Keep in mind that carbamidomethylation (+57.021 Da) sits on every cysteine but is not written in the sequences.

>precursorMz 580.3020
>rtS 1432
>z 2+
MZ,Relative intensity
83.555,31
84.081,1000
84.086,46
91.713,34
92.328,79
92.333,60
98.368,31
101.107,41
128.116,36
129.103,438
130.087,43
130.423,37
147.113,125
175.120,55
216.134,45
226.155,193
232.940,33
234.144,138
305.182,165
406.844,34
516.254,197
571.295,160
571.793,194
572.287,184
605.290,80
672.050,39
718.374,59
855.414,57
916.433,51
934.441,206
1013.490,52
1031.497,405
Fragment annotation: 147.11 -> y_1, 234.14 -> y_2, 305.18 -> y_3, 605.29 -> y_6, 718.37 -> y_7, 934.44 -> y_9, 1031.50 -> y_10, 516.25 -> y_10++, 226.16 -> b_2, 855.41 -> b_8, 1013.49 -> b_10, 129.10 -> y_1-H2O, 130.09 -> y_1-NH3, 216.13 -> y_2-H2O, 916.43 -> y_9-H2O, 101.11 -> a_1, 571.30 -> parent-H2O++, 571.79 -> parent-NH3++, 84.08 -> K-NH3 immonium
Possible sequences:
  KPSELNGEASK (firm, 99%)
Share of listed intensity explained: 84% | Bond coverage: 7 of 10 | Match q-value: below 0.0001 | Protein match: CD44 antigen (Cd44, P15379) | Protein positions: 731-741 | Organism: Mus musculus | Neutral mass: 1158.589 Da | Stretches of unproven order: S3-E4, N6-E8

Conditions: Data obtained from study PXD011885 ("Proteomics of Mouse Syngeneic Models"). Biological source: Mus musculus. Conditions of this sample: strain: LLCsr; tumor type: lung cancer; extract: membrane-enriched fraction. Proteolysis: trypsin. Which instrument and fragmentation? Q Exactive and HCD.